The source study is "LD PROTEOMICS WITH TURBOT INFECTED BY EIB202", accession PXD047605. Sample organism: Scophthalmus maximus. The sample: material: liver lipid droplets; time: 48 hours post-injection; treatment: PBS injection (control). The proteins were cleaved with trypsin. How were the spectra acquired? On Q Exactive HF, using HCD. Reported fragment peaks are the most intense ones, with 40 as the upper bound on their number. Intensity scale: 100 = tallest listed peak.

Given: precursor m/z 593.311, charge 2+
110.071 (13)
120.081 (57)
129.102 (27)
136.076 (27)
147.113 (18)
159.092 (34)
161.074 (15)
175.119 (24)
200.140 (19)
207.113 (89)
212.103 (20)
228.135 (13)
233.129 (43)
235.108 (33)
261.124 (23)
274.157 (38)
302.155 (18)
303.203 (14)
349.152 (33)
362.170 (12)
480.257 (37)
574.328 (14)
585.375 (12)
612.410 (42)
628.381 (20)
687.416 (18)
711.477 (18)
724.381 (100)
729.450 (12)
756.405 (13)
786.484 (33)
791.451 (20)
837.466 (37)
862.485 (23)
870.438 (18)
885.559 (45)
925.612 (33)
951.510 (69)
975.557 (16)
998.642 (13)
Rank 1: SFNLMLSAFR (probable, 90%)
Calculated monoisotopic mass: 1184.6012 Da
Cleavages seen: 5 of 9
Order not fixed by the main ion series: S1-F2, M5-L6, S7-F9
Peak labels:
y_6: 724.381
a_2: 207.113
y_8: 951.510
F immonium: 120.081
y_7: 837.466
y_4: 480.257
b_3: 349.152
b_2: 235.108
y_1: 175.119
NL-CO internal: 200.140
NL internal: 228.135